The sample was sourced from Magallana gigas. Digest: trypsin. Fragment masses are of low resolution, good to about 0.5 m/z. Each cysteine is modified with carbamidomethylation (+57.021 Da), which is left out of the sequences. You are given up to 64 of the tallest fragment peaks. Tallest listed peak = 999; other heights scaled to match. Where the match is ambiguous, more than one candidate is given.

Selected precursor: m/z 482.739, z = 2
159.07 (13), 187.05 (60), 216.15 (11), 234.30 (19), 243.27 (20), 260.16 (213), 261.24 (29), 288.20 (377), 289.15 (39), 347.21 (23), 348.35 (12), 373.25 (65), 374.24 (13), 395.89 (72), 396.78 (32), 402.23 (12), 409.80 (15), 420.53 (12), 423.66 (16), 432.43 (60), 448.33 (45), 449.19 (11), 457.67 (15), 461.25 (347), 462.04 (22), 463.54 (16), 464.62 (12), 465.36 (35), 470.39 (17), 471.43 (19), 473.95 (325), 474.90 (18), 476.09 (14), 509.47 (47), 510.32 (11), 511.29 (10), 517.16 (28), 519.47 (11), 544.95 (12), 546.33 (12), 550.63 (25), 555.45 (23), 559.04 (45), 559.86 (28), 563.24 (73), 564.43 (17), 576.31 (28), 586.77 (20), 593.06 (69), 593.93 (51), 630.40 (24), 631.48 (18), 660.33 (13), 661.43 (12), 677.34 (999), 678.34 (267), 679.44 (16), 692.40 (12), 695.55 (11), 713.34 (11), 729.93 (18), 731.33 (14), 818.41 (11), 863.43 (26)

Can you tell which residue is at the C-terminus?
Lysine (K).

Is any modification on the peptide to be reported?
No, there is none to report.

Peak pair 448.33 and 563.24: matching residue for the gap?
The gap equals 114.91 and corresponds to aspartate (D), which has a residue mass of 115.03.

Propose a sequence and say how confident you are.
#1 TWNDTLSK (prob. 0.99)

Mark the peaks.
260.16 [a2], 288.20 [b2], 347.21 [y3], 432.43 [y7++], 448.33 [y4], 449.19 [y4 isotope], 473.95 [precursor-H2O++], 517.16 [b4], 563.24 [y5], 564.43 [y5 isotope], 677.34 [y6], 678.34 [y6 isotope], 863.43 [y7]